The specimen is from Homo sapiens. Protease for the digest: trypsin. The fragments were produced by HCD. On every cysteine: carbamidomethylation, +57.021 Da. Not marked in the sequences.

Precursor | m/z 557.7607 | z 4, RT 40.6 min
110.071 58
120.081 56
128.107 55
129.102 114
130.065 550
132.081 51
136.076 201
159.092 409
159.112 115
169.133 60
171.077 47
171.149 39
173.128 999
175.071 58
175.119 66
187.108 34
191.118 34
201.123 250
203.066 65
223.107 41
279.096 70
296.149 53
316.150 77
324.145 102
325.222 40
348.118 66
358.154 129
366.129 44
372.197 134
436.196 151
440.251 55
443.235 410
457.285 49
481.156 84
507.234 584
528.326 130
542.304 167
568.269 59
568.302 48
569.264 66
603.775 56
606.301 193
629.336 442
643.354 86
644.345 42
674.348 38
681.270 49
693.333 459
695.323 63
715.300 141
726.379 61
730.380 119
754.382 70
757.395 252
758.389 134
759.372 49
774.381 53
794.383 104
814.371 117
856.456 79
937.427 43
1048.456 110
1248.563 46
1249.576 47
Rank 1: TVDSYDPVKDQWTSVANM(ox)R, 0.99
Mods: oxidation on M18; Monoisotopic mass: 2227.0215 Da; Matched intensity: 65%; Organism: Homo sapiens; Neutral mass: 2227.014 Da; Order not fixed by the main ion series: T1-V2, S4-D6, P7-Q11, N17-M18
Annotated peaks:
136.076 → Y immonium
159.092 → W immonium
159.112 → int(SV-CO)
173.128 → a2
175.071 → int(DS-CO)
175.119 → y1
187.108 → int(SV)
201.123 → b2
203.066 → int(DS)
279.096 → int(YD)
316.150 → b3
325.222 → int(PVK)
348.118 → int(DSY-H2O)
366.129 → int(DSY)
372.197 → y3-CH4SO
436.196 → y3
440.251 → int(DPVK)
443.235 → y4-CH4SO
481.156 → int(DSYD)
507.234 → y4
542.304 → y5-CH4SO
606.301 → y5
629.336 → y6-CH4SO
681.270 → b6
693.333 → y6
730.380 → y7-CH4SO
754.382 → int(PVKDQW)
774.381 → y13^2
794.383 → y7
1248.563 → b11
1249.576 → b11 isotope